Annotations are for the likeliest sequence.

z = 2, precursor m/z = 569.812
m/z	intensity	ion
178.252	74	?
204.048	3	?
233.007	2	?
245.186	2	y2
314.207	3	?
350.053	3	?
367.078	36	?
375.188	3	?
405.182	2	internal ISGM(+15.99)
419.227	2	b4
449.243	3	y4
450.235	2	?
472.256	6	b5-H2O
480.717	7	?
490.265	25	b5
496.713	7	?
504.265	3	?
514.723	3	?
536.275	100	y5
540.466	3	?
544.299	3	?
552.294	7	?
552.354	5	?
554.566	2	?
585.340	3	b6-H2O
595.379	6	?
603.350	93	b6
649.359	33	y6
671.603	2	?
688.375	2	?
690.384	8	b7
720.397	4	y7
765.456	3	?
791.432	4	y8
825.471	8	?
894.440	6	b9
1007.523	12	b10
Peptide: SLFAAISGM(+15.99)IL
Estimated confidence: secure
Modifications: oxidation on M9 | Elemental formula: C52H87N11O15S | Matched intensity: 62% | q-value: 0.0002 | Neutral mass: 1137.609 Da | Order not shown by the fragments: S1-F3, G8-M9

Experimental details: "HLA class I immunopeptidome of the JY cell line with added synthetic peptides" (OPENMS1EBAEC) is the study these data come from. Material from Homo sapiens was analysed. Sample conditions: strain: JY cell line. The spectra come from peptides that were not subjected to protease digestion. Precursor fragmentation: CID.